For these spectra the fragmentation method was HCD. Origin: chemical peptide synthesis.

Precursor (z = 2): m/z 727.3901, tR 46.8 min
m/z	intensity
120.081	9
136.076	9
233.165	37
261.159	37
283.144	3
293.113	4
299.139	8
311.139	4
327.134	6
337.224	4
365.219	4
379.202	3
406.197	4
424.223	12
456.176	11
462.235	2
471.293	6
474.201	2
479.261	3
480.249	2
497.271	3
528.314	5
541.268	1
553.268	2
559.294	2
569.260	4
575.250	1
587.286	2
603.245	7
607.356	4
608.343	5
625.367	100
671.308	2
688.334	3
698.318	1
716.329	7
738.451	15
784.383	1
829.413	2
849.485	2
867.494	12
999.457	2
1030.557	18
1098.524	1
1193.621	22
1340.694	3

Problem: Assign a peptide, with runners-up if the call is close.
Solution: IFYYEIPGPINK, firm, 99%

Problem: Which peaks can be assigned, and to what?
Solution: {"imm F": 120.081, "imm Y": 136.076, "a(2)": 233.165, "b(2)": 261.159, "int(FY-CO)": 283.144, "int(YE)": 293.113, "int(YY-CO)": 299.139, "int(FY)": 311.139, "int(YY)": 327.134, "int(IPGP)": 365.219, "int(YEI)": 406.197, "b(3)": 424.223, "int(YYE)": 456.176, "y(4)": 471.293, "int(FYY)": 474.201, "int(PGPIN)": 479.261, "y(5)": 528.314, "a(4)": 559.294, "int(YYEI)": 569.260, "b(4)": 587.286, "int(FYYE)": 603.245, "y(6)-NH3": 608.343, "y(6)": 625.367, "a(5)": 688.334, "b(5)-H2O": 698.318, "b(5)": 716.329, "y(7)": 738.451, "b(6)": 829.413, "y(8)-H2O": 849.485, "y(8)": 867.494, "y(9)": 1030.557, "b(10)": 1193.621, "y(11)": 1340.694}

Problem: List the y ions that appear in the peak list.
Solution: y4, y5, y6, y7, y8, y9 and y11.

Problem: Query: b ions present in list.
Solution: b2, b3, b4, b5, b6 and b10.